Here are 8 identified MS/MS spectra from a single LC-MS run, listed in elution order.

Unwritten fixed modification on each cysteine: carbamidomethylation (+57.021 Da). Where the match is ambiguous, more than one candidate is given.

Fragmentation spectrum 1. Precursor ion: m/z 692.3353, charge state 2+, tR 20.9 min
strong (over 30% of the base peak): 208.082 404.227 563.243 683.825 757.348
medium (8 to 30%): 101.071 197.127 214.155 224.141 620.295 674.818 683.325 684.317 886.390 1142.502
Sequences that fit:
  QLQQEHTDAASR | fairly high
Peak labels:
- 404.227: y(4)
- 757.348: y(7)
- 563.243: y(10)-NH3²⁺
- 683.325: parent-H2O²⁺
- 886.390: y(8)
- 620.295: y(6)
- 214.155: a(2)
- 101.071: a(1)
- 1142.502: y(10)
- 224.141: b(2)-H2O

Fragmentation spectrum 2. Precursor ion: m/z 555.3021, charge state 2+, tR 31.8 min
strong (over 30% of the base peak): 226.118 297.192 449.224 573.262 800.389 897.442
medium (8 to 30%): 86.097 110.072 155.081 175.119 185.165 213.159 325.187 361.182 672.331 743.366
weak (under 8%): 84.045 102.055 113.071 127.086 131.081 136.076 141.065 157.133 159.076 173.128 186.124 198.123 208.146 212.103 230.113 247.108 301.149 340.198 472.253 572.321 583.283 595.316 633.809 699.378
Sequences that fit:
  VLPGAVPDGER | high
Peak labels:
- 573.262: y(5)
- 449.224: y(9)²⁺
- 226.118: PGA internal
- 897.442: y(9)
- 800.389: y(8)
- 325.187: PGAV internal
- 185.165: a(2)
- 361.182: y(3)
- 86.097: Imm-L/I
- 155.081: PG internal
- 743.366: y(7)
- 672.331: y(6)
- 175.119: y(1)
- 213.159: b(2)
- 102.055: Imm-E
- 84.045: Imm-E-H2O
- 127.086: PG-CO internal

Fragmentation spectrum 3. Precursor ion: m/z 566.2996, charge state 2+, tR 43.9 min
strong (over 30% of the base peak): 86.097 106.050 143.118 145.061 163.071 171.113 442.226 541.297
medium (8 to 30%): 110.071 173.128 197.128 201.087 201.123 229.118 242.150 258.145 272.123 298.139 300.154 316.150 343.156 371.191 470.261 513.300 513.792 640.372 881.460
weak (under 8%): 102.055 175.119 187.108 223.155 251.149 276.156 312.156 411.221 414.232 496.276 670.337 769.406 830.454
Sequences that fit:
  AVAEAVVESIGS | high
Peak labels:
- 86.097: Imm-L/I
- 143.118: a(2)
- 163.071: y(2)
- 171.113: b(2)
- 145.061: y(2)-H2O
- 541.297: b(6)
- 106.050: y(1)
- 442.226: b(5)
- 371.191: b(4)
- 272.123: AEA internal
- 173.128: SI-CO internal
- 298.139: VES-H2O internal
- 242.150: b(3)
- 201.123: SI internal
- 201.087: AE internal
- 640.372: b(7)
- 258.145: y(3)-H2O
- 229.118: VE internal
- 513.300: a(6)
- 316.150: VES internal
- 300.154: VAE internal
- 276.156: y(3)
- 102.055: Imm-E
- 769.406: b(8)
- 414.232: a(5)

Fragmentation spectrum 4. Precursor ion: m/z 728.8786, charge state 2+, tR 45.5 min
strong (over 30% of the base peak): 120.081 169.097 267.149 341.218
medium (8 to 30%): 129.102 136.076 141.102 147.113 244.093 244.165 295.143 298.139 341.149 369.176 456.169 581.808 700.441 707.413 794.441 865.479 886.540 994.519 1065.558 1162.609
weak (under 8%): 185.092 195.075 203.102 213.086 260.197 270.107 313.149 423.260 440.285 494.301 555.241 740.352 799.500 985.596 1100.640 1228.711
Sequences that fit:
  FFPAEASGGVAYLK | high
Peak labels:
- 120.081: Imm-F
- 169.097: PA internal
- 267.149: a(2)
- 994.519: y(10)
- 581.808: y(12)²⁺
- 141.102: PA-CO internal
- 1162.609: y(12)
- 298.139: PAE internal
- 865.479: y(9)
- 794.441: y(8)
- 1065.558: y(11)
- 147.113: y(1)
- 369.176: PAEA internal
- 707.413: y(7)
- 295.143: b(2)
- 129.102: y(1)-H2O
- 136.076: Imm-Y
- 260.197: y(2)
- 423.260: y(3)
- 494.301: y(4)

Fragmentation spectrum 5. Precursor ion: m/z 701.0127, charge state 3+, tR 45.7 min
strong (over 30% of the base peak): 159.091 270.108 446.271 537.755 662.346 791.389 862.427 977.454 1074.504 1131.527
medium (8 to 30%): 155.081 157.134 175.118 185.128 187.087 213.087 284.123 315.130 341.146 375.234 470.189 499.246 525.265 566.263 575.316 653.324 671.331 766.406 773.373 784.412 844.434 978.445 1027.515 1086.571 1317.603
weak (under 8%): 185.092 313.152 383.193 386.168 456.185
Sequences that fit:
  LAAQDATLWGPDAESEASIR | high
Peak labels:
- 662.346: y(6)
- 159.091: Imm-W
- 791.389: y(7)
- 1131.527: y(11)
- 862.427: y(8)
- 1074.504: y(10)
- 537.755: y(10)²⁺
- 977.454: y(9)
- 270.108: GPD internal
- 446.271: y(4)
- 213.087: PD internal
- 653.324: b(7)-H2O
- 175.118: y(1)
- 185.128: b(2)
- 575.316: y(5)
- 284.123: PDA internal
- 375.234: y(3)
- 341.146: GPDA internal
- 157.134: a(2)
- 1317.603: y(12)
- 566.263: y(11)²⁺
- 1027.515: b(10)
- 155.081: GP internal
- 671.331: b(7)
- 766.406: b(8)-H2O
- 315.130: AQD internal
- 773.373: y(7)-H2O
- 499.246: b(5)
- 784.412: b(8)
- 185.092: PD-CO internal
- 386.168: AAQD internal
- 456.185: WGPD internal

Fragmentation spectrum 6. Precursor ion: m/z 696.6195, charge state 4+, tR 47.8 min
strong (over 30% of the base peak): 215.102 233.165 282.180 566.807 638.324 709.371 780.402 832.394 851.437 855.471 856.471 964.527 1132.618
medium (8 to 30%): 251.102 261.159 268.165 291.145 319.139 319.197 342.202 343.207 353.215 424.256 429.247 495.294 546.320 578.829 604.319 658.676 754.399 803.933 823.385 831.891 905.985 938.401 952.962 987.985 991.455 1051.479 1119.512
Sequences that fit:
  VDLPGILTAGAINTEAKQDENSGAVTAK | fairly high
Peak labels:
- 832.394: y(16)²⁺ 13C
- 215.102: b(2)
- 831.891: y(16)²⁺
- 823.385: y(16)-NH3²⁺
- 987.985: y(20)²⁺
- 319.197: y(3)
- 991.455: y(10)
- 1119.512: y(11)
- 546.320: y(6)

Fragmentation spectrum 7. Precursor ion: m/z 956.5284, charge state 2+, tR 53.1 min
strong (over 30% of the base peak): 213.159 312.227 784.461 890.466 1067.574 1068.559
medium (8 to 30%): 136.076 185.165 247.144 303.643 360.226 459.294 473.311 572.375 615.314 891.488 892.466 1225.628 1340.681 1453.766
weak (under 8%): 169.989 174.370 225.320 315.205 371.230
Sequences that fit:
  VLVFLDGTPADPDLAQIK | high
Peak labels:
- 1067.574: y(10)
- 784.461: y(7)
- 213.159: b(2)
- 312.227: b(3)
- 459.294: b(4)
- 572.375: b(5)
- 1225.628: b(12)
- 360.226: LVF internal
- 247.144: VF internal
- 473.311: LVFL internal
- 1340.681: b(13)
- 185.165: a(2)
- 1453.766: b(14)
- 371.230: y(3)-NH3

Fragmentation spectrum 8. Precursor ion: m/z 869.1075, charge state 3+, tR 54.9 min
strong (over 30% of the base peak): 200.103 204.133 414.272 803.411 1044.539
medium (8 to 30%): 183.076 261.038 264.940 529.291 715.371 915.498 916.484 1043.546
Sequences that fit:
  AQFTAVSTTIQGNGWGALSWDPIGK | fairly high
Peak labels:
- 414.272: y(4)
- 200.103: b(2)
- 204.133: y(2)
- 1043.546: y(10)
- 529.291: y(5)
- 715.371: y(6)
- 183.076: b(2)-NH3
- 915.498: y(8)

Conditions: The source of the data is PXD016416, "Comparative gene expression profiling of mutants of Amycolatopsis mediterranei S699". Sample: Amycolatopsis mediterranei S699. Proteome profiling compares wild type Amycolatopsis mediterranei S699 with the mutant DCO#34, which produces 24-desmethylrifamycin B, at 42 h and 96 h of growth to study how rifamycin and its analog are made. A strain that does not produce the analog serves as negative control. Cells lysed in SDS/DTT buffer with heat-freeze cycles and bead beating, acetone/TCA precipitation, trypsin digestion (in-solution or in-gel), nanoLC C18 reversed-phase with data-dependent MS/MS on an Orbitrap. Digest: trypsin. Spectrometer: Q Exactive.